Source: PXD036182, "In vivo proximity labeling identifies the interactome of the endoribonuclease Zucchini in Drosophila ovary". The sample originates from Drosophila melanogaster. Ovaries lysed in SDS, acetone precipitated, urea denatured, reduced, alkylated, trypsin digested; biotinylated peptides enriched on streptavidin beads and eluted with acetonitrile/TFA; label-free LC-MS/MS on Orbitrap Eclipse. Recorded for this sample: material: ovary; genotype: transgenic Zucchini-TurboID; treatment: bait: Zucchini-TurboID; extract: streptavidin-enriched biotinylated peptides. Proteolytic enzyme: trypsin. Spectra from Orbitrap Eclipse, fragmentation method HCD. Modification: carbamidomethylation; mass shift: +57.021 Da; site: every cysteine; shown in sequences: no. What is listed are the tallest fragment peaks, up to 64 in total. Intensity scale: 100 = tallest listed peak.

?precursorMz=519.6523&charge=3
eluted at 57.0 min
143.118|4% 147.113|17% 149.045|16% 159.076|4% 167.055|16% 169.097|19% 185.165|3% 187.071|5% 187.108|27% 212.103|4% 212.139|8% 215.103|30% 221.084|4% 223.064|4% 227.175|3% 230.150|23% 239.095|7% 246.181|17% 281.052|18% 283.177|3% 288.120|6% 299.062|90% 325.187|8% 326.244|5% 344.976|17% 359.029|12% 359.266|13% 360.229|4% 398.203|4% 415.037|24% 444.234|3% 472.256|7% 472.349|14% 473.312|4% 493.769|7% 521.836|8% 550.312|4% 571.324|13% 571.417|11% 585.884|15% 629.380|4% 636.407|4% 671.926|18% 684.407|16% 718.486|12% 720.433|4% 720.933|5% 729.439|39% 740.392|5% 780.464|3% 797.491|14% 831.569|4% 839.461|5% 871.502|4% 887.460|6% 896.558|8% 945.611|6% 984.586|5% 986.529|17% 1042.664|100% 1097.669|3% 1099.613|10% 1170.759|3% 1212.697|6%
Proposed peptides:
- VDATKPNLFVILVK [99%]
PTMs: none
Molecular formula: C74H125N17O19
Theoretical neutral mass: 1555.9338 Da
Precursor error: +0.8 ppm
Backbone bonds with an ion: 13 of 13
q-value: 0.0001
Precursor neutral mass: 1555.935 Da
Peak annotations: {"147.11": "y1", "159.08": "int(DA-CO)", "187.07": "int(DA)", "187.11": "a2", "212.10": "int(PN)", "212.14": "int(TK-H2O)", "215.10": "b2", "227.18": "int(IL)", "230.15": "int(TK)", "246.18": "y2", "288.12": "int(DAT)", "325.19": "int(PNL)", "326.24": "int(VIL)", "359.27": "y3", "360.23": "int(LFV)", "472.26": "int(PNLF)", "472.35": "y4", "473.31": "y8^2+", "493.77": "b9^2+", "521.84": "y9^2+", "571.32": "int(PNLFV)", "571.42": "y5", "585.88": "y10^2+", "636.41": "y11^2+", "671.93": "y12^2+", "684.41": "int(PNLFVI)", "718.49": "y6", "720.43": "y13-H2O^2+", "720.93": "y13-NH3^2+", "729.44": "y13^2+", "831.57": "y7", "839.46": "b8", "945.61": "y8", "986.53": "b9", "1042.66": "y9", "1170.76": "y10"}